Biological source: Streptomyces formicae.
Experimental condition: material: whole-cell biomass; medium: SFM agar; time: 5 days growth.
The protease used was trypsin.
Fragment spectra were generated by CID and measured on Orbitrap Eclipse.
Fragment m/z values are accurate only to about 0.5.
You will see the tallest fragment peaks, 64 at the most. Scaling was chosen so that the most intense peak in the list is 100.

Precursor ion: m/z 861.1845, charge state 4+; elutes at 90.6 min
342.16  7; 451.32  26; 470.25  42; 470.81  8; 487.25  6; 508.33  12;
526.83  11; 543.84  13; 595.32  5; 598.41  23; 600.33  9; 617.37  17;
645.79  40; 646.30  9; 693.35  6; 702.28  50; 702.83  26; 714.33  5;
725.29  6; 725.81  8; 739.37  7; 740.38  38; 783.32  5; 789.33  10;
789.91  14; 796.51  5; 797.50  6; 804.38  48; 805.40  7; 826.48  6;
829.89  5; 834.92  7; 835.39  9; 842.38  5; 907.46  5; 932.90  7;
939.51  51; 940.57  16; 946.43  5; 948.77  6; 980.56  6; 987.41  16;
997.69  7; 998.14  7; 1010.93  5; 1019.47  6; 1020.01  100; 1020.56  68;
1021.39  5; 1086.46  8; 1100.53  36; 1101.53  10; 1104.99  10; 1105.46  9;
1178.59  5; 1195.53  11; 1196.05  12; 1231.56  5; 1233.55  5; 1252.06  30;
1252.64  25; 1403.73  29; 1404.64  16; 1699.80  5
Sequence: (tmtpro)-EQGGQPGGAFGLPGGQAGQDFELPDEFK(tmtpro), 90%
PTMs: a TMTpro tag on the N-terminus and a TMTpro tag on K28
Calculated monoisotopic mass: 3440.7134 Da
Bonds covered: 13 of 27
Species: Streptomyces formicae
Neutral mass: 3440.709 Da
Residues whose order the peaks leave open: E1-Q5, P6-G8, P13-Q16, G18-E22, D25-E26
Identified fragments:
m/z 451.32: y1 +K(tmtpro)
m/z 598.41: y2 +F
m/z 842.38: y4 +DE
m/z 939.51: y5 +P
m/z 470.25: y5^2
m/z 526.83: y6^2 +L
m/z 1699.80: y12
m/z 1020.01: y16^2
m/z 1104.99: y18^2 +GL
m/z 1178.59: y19^2 +F
m/z 804.38: b5
m/z 508.33: b8^2 +PGG
m/z 1086.46: b9 +A
m/z 543.84: b9^2
m/z 1233.55: b10 +F
m/z 617.37: b10^2
m/z 645.79: b11^2 +G
m/z 1403.73: b12 +L
m/z 702.28: b12^2
m/z 907.46: b17^2
m/z 1196.05: b22^2
m/z 1252.06: b23^2 +L
m/z 805.40: b5+i
m/z 940.57: y5+i
m/z 1404.64: b12+i